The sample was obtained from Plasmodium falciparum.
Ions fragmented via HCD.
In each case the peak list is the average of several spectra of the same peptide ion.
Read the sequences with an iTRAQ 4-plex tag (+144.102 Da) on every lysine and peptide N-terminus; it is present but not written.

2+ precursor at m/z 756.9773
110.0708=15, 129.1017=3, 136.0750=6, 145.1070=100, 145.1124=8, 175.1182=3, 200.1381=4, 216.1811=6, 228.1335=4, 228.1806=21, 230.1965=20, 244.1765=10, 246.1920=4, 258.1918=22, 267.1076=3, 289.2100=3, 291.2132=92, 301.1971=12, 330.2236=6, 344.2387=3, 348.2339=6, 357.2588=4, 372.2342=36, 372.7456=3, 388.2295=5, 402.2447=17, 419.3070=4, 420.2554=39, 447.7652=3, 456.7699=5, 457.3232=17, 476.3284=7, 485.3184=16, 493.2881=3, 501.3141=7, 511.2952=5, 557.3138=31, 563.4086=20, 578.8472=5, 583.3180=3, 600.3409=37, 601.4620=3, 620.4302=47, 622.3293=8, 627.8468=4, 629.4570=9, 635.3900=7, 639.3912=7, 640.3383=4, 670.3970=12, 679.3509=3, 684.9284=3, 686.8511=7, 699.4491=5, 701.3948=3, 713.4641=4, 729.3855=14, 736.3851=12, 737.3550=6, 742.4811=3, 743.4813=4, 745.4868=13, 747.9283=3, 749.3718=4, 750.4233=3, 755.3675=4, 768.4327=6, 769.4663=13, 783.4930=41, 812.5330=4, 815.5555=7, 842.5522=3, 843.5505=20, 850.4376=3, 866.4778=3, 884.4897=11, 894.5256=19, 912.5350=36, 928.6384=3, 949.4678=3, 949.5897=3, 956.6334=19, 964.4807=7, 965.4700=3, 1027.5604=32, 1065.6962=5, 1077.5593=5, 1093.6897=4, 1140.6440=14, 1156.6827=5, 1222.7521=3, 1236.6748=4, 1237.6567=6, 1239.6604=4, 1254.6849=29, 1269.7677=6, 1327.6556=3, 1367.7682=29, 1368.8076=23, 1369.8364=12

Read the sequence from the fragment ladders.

The precursor at m/z 756.9773 with charge 2+ has a neutral mass of 1511.940 Da.

y series (read from the C-terminus; start 19.018, water plus a proton):
y1 291.2132: +272.1954 = K(+144.10)
y2 420.2554: +129.0422 = E
y3 557.3138: +137.0584 = H
y4 670.3970: +113.0832 = L/I
y5 769.4663: +99.0693 = V
y6 884.4897: +115.0234 = D
y7 1156.6827: +272.1930 = K(+144.10)
y8 1269.7677: +113.0850 = L/I
The whole peptide (MH+) lies 243.18 above the last y ion, matching V with the terminal +144.10

The b-ion series, read from the N-terminus, with a start of 1.007 (one proton):
b1 244.1765: +243.1692 = V with the terminal +144.10
b2 357.2588: +113.0823 = L/I
b3 629.4570: +272.1982 = K(+144.10)
b5 843.5505: +214.0935 = possibly D + V (order not shown)
b6 956.6334: +113.0829 = L/I
b7 1093.6897: +137.0563 = H
Last b ion to MH+ minus water: 401.25 = possibly E + K(+144.10) (order not shown)

With a calculated mass of 1511.940 Da, VIKDVLHEK is the matched peptide. Telling L from I takes more than these masses.

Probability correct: 0.99
Peak labels: 291.2132 -> y1; 420.2554 -> y2; 557.3138 -> y3; 670.3970 -> y4; 769.4663 -> y5; 884.4897 -> y6; 1156.6827 -> y7; 578.8472 -> y7++; 1269.7677 -> y8; 635.3900 -> y8++; 244.1765 -> b1; 357.2588 -> b2; 629.4570 -> b3; 372.7456 -> b4++; 843.5505 -> b5; 956.6334 -> b6; 1093.6897 -> b7; 402.2447 -> y2-H2O; 866.4778 -> y6-H2O; 216.1811 -> a1; 601.4620 -> a3; 815.5555 -> a5; 928.6384 -> a6; 1065.6962 -> a7; 501.3141 -> int(IKD); 110.0708 -> H immonium; 145.1070 -> cleaved tag